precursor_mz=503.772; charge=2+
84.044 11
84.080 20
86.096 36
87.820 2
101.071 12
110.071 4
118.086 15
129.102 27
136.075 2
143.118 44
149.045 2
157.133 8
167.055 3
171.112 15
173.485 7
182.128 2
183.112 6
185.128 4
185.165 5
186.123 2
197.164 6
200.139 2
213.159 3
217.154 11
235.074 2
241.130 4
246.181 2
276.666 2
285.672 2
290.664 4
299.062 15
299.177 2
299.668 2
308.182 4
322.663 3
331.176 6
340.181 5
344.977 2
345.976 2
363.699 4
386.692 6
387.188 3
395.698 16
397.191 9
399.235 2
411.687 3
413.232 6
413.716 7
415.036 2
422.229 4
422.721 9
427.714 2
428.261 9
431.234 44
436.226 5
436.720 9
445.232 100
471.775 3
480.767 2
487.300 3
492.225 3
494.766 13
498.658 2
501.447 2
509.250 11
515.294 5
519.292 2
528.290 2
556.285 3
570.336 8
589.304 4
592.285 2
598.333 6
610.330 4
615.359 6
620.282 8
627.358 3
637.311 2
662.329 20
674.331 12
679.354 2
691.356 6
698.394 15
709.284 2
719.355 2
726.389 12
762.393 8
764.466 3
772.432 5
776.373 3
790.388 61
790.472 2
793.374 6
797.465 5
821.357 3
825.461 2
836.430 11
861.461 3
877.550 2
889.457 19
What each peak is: 118.086 -> y1+; 217.154 -> y2+; 836.430 -> y7+; 171.112 -> b2+; 428.261 -> b4+; 515.294 -> b5+; 662.329 -> b6+; 790.388 -> b7+; 395.698 -> b7++; 889.457 -> b8+; 445.232 -> b8++; 772.432 -> y7-CH4SO+; 598.333 -> b6-CH4SO+; 322.663 -> b6-H2O++; 726.389 -> b7-CH4SO+; 386.692 -> b7-H2O++; 387.188 -> b7-NH3++; 825.461 -> b8-CH4SO+; 436.226 -> b8-H2O++; 436.720 -> b8-NH3++; 143.118 -> a2+; 487.300 -> a5+; 762.393 -> a7+; 861.461 -> a8+; 471.775 -> precursor-CH4SO++; 494.766 -> precursor-H2O++; 235.074 -> int(SM[Oxidation]); 492.225 -> int(TRSM[Oxidation]); 84.044 -> imm Q-NH3; 86.096 -> imm L/I; 101.071 -> imm Q
Sequence: GLTRSM[Oxidation]QVV, 0.99
Mods: oxidation on M6 | Calculated mass: 1005.5277 Da | Bonds covered: 6 of 8 | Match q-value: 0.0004 | Protein: Guanine nucleotide-binding protein-like 3 (GNL3, Q9BVP2) | Taxon: Homo sapiens | Observed mass: 1005.529 Da

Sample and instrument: The sample was sourced from Homo sapiens. The sample: run type: fraction series; strain: SK-N-MC expressing HLA-A*02:01; material: cells; health: Ewing sarcoma; treatment: interferon gamma; dose: 100 IU/mL; time: 24 h; extract: HLA class I peptides (bb7.2 immunoprecipitation); fraction: 6. Protease: none. Spectra were recorded on Orbitrap Fusion using HCD fragmentation.